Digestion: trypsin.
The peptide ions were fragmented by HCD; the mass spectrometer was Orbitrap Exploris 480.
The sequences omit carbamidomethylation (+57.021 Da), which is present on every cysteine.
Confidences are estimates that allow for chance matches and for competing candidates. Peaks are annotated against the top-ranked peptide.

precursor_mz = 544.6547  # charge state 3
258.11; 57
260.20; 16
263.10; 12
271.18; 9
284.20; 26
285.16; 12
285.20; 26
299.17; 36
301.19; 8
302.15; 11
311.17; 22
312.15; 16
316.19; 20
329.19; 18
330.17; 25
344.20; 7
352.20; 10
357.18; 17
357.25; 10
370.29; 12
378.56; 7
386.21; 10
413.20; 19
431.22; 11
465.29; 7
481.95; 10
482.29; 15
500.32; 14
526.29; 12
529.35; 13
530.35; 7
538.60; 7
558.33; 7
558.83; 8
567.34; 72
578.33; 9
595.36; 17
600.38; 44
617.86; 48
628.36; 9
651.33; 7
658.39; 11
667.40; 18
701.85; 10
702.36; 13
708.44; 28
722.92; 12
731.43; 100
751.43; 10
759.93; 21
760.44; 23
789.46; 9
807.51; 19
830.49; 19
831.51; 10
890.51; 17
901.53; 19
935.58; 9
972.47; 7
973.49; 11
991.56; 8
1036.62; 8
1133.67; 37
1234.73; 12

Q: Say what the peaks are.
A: a3 (271.18), internal-GQV (285.16), b3 (299.17), internal-LTH (352.20), y3 (357.25), internal-GQVT (386.21), y10-H2O^2+ (558.33), y10-NH3^2+ (558.83), y10^2+ (567.34), b6-H2O (578.33), y5 (595.36), y11^2+ (617.86), y12-H2O^2+ (658.39), y12^2+ (667.40), y6 (708.44), y13-NH3^2+ (722.92), y13^2+ (731.43), y14-NH3^2+ (751.43), y14^2+ (759.93), y14^2+ iso1 (760.44), y7 (807.51), y8 (935.58), y9 (1036.62), y10 (1133.67), y11 (1234.73)

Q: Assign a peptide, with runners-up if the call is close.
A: LGQVTPTQVLTHLPK
Chance of being right: 99%

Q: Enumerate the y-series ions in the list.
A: y3, y5, y6, y7, y8, y9, y10, y11, y12, y13 and y14.

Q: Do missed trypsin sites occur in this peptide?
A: None were missed.

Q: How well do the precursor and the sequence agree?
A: m/z (calc) = 544.6542; error = +1.0 ppm.

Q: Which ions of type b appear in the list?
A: b3.